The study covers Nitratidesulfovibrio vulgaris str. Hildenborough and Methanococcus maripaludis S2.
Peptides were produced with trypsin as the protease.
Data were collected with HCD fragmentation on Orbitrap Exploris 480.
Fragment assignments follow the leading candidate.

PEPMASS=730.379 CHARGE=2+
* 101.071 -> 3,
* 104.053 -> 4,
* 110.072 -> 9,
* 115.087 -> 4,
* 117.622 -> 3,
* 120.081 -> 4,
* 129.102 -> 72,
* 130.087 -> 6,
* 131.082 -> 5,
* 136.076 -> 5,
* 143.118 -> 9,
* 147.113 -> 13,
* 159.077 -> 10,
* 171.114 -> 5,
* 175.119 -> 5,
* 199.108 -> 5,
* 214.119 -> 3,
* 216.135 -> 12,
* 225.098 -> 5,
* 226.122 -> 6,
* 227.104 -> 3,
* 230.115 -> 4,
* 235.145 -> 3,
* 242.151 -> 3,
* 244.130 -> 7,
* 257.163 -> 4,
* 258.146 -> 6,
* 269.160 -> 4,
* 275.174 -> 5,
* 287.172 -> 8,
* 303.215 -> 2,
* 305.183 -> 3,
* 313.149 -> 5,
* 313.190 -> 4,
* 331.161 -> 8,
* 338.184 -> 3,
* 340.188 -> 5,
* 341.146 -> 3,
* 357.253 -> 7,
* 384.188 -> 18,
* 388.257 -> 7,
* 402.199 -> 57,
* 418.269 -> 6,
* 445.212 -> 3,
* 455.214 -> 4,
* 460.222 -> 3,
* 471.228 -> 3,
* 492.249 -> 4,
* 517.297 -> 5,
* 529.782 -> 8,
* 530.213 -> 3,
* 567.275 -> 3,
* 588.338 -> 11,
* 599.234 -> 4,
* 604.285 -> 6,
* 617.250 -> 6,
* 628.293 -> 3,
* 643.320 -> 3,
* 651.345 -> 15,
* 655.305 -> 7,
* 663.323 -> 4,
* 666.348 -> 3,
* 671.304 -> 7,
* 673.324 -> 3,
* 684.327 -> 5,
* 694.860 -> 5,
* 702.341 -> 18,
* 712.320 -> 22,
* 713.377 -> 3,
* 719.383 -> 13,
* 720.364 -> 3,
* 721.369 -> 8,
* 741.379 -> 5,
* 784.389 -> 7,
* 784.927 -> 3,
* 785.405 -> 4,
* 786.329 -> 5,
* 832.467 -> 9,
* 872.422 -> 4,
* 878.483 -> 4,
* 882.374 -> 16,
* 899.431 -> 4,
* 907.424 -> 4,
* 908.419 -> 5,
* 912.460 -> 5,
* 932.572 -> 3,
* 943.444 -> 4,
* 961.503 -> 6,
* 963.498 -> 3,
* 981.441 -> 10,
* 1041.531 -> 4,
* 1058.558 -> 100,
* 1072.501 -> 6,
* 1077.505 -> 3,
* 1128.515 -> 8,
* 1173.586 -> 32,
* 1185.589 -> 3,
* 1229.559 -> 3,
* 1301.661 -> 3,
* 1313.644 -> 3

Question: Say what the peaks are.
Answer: 1058.558 -> y9; 129.102 -> y1-H2O; 402.199 -> b4; 1173.586 -> y10; 384.188 -> b4-H2O; 651.345 -> y11++; 719.383 -> y6; 147.113 -> y1; 216.135 -> int SK; 588.338 -> y5; 159.077 -> b2; 832.467 -> y7; 721.369 -> p-H2O++; 331.161 -> int SKD; 529.782 -> y9++; 287.172 -> b3; 388.257 -> y3; 244.130 -> int KD; 130.087 -> y1-NH3; 1072.501 -> b10; 258.146 -> y2-NH3; 961.503 -> y8; 517.297 -> y4; 131.082 -> a2; 199.108 -> int PE-CO; 694.860 -> y12++; 741.379 -> b7; 275.174 -> y2; 340.188 -> int PEL; 269.160 -> b3-H2O; 872.422 -> b8; 104.053 -> imm(M); 1041.531 -> y9-NH3; 455.214 -> int DPEL; 257.163 -> y2-H2O; 1185.589 -> b11; 628.293 -> b6; 1313.644 -> b12; 227.104 -> int PE; 101.071 -> imm(Q); 445.212 -> int ELMA; 471.228 -> int PELM; 242.151 -> int LQ

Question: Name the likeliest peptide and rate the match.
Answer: ASKDPELMAELQK
Confidence: almost certain, 99%

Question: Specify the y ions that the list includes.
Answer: y1, y2, y3, y4, y5, y6, y7, y8, y9, y10, y11 and y12.

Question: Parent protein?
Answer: Conserved hypothetical archaeal protein (MMP1030, Q6LYG1, Methanococcus maripaludis), residues 71 to 83.